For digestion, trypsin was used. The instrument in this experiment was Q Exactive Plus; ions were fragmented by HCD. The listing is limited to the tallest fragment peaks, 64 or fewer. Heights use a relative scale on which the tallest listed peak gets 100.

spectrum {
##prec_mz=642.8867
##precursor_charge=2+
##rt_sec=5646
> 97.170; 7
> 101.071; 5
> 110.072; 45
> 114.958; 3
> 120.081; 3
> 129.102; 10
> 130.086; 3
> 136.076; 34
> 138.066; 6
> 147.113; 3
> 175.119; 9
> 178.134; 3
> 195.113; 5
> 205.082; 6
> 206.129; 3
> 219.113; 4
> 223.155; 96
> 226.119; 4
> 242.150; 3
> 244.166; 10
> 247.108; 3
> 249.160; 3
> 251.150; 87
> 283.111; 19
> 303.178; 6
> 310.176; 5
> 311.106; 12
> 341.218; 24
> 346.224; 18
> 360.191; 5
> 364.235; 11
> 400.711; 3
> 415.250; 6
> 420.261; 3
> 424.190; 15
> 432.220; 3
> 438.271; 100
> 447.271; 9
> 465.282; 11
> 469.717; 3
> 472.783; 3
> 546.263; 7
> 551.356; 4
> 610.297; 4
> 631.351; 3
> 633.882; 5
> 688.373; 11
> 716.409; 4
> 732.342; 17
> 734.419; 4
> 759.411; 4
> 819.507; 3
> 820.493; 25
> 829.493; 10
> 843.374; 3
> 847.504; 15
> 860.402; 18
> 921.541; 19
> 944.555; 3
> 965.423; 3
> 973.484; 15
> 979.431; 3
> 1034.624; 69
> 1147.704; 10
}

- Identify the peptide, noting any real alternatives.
  HILTPATLPPPK [99%]

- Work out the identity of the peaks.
  imm. H 110.072
y1-18 129.102
y1-17 130.086
y1 147.113
int PP 195.113
a2 223.155
y2 244.166
b2 251.150
y3 341.218
b3-18 346.224
b3 364.235
b8-18^2 415.250
y4-18 420.261
y4 438.271
b4-18 447.271
b4 465.282
b9^2 472.783
y5 551.356
p-18^2 633.882
b7-18 716.409
b7 734.419
a8 819.507
y8 820.493
b8-18 829.493
b8 847.504
y9 921.541
b9 944.555
y10 1034.624
y11 1147.704

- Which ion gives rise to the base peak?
  The annotation at m/z 438.271 is y4, which stands for the last 4 residues (PPPK), charge 1+.

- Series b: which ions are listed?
  b2, b3, b4, b7, b8 and b9.